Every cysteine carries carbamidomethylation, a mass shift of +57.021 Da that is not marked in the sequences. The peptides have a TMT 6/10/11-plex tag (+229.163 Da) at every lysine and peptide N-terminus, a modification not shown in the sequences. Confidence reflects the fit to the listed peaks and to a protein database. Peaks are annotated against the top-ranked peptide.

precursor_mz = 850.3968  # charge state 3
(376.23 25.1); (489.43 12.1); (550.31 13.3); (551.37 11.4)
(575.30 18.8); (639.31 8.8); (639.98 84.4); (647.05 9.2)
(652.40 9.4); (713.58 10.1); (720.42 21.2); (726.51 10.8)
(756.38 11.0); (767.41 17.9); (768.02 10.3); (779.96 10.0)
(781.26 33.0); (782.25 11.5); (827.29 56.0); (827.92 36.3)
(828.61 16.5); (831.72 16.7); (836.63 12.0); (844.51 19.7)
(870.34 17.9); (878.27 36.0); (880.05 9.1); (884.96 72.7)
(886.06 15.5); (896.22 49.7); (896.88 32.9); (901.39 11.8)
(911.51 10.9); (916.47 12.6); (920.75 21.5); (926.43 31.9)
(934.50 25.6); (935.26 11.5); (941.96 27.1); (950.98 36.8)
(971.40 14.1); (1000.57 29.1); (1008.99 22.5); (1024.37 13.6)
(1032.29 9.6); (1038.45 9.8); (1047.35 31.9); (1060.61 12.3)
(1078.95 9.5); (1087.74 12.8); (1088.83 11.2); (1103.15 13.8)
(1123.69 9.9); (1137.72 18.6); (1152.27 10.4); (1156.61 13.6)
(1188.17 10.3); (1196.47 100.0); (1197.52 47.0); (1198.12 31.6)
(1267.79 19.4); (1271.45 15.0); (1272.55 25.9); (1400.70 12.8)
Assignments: -
Assignment: no peptide assigned
Neutral mass: 2548.169 Da

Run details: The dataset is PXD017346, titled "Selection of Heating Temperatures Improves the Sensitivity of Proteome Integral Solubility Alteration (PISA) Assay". Species sampled: Homo sapiens. Sample details: material: cell line lysate. Protease used: trypsin. Spectra from Orbitrap Fusion, fragmentation method CID. MS2 resolution: low (0.5 m/z tolerance).